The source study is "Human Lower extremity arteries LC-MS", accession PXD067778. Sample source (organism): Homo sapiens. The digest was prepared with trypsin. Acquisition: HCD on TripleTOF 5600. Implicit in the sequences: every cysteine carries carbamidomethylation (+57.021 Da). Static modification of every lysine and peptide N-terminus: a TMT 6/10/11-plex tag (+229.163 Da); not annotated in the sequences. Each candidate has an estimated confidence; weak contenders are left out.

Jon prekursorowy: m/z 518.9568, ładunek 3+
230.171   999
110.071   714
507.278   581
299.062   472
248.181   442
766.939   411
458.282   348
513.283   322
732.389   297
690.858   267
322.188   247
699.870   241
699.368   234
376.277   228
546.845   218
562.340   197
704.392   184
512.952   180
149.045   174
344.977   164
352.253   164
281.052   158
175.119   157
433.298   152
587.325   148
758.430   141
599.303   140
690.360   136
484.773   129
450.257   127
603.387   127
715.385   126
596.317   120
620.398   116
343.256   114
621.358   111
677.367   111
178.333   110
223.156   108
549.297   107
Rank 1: unidentified